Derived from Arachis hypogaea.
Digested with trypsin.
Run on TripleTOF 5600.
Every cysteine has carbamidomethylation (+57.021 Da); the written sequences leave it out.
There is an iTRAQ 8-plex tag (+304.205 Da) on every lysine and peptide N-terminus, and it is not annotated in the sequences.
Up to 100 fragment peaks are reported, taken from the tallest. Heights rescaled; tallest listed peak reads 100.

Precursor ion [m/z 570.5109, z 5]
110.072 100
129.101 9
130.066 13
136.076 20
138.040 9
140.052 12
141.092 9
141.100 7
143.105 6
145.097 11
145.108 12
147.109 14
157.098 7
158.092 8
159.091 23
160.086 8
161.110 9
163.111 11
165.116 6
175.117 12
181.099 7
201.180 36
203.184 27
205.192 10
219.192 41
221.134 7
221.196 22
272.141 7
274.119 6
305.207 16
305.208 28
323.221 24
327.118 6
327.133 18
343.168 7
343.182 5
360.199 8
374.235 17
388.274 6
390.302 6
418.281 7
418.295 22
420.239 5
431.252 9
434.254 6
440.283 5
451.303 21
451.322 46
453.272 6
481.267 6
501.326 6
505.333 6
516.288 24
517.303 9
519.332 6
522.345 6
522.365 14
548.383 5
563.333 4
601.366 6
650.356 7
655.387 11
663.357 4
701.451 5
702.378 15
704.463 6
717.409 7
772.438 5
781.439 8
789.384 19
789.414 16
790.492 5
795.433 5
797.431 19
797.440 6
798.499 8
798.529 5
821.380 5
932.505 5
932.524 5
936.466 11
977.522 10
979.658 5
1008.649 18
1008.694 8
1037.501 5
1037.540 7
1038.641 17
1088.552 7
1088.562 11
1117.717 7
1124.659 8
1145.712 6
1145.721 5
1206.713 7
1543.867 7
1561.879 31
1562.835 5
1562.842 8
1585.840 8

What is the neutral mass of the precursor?
Subtract 1.00728 from the m/z and multiply the result by 5: 2847.518 Da.

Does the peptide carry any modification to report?
None.

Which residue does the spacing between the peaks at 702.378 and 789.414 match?
A residue mass of 87.032, that of serine (S), matches the observed gap of 87.036.

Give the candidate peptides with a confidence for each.
1. LTGKHETADIHTFSWGVANR	99%

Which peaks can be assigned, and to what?
| m/z | ion |
|---|---|
| 110.072 | immonium H |
| 1561.879 | b9 |
| 516.288 | y5 |
| 159.091 | immonium W |
| 418.295 | b1 |
| 797.431 | b16^3 |
| 1008.649 | b4 |
| 789.414 | y7 |
| 702.378 | y6 |
| 175.117 | y1 |
| 936.466 | y8 |
| 781.439 | b9^2 |
| 158.092 | y1-17 |
| 360.199 | y3 |
| 1543.867 | b9-18 |
| 343.168 | y3-17 |
| 501.326 | b2-18 |
| 390.302 | a1 |
| 772.438 | b9-18^2 |
| 1037.501 | y9 |
| 1145.721 | b5 |